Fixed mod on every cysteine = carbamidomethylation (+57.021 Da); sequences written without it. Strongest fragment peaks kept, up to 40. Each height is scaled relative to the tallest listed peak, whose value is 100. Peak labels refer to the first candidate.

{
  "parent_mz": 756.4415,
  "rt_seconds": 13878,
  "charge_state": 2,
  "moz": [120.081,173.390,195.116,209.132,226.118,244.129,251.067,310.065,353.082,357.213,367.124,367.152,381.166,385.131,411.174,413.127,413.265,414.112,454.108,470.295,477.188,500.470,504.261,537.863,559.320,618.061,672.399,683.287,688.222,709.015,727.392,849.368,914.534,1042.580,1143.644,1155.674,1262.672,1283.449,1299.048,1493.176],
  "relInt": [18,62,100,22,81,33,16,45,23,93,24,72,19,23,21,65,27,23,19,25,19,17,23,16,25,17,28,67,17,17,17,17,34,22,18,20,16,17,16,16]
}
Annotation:
  559.320 y5+
  672.399 y6+
  914.534 y8+
  1042.580 y9+
  1155.674 y10+
  244.129 b2+
  357.213 b3+
  470.295 b4+
  727.392 b6+
  226.118 b2-H2O+
Proposed peptide: [+43.0058]-TVLIQELINNIAK
Conf.: probable, 90%
Other possibilities: none
Modifications: carbamylation on the N-terminus | Formula: C67H118N18O21 | Calculated mass: 1510.8719 Da | Precursor mass error: -2.3 ppm | Matched intensity: 30% | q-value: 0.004 | Residues whose order the peaks leave open: T1-V2, N9-K13

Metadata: Conditions of this sample: organism: human gut microbiota; material: fecal microbes (stool). The protein sample was treated with trypsin for digestion. Instrument and fragmentation method: Orbitrap Fusion, HCD.